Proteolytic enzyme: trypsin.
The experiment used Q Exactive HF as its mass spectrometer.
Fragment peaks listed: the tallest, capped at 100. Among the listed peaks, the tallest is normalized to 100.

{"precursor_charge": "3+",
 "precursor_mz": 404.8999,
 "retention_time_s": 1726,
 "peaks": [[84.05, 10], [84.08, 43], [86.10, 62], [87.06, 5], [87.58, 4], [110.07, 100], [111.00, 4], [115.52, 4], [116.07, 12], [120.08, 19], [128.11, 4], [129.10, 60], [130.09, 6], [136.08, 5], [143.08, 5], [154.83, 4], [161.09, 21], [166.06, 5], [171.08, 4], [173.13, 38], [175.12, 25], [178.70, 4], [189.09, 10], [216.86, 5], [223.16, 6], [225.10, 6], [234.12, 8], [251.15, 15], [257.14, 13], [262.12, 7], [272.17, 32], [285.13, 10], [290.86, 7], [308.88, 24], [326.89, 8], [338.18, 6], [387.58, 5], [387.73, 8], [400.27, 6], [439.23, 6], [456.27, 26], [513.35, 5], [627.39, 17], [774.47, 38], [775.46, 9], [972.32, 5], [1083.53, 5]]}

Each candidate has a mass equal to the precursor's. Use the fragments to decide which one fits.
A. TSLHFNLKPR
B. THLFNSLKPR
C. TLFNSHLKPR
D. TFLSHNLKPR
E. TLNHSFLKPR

Pick A, TSLHFNLKPR. Matched b and y ions by option: 10 for A, 4 for B, 4 for C, 5 for D and 4 for E.

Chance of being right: 99%
Peak identities: 84.08 -> immonium K-17, 86.10 -> immonium L/I, 87.06 -> immonium N, 110.07 -> immonium H, 120.08 -> immonium F, 161.09 -> a2, 171.08 -> b2-18, 175.12 -> y1, 189.09 -> b2, 223.16 -> internal-LH-28, 234.12 -> internal-FN-28, 251.15 -> internal-LH, 257.14 -> internal-HF-28, 262.12 -> internal-FN, 272.17 -> y2, 285.13 -> internal-HF, 338.18 -> internal-SLH, 387.73 -> y6^2, 400.27 -> y3, 439.23 -> b4, 456.27 -> y7^2, 513.35 -> y4, 627.39 -> y5, 774.47 -> y6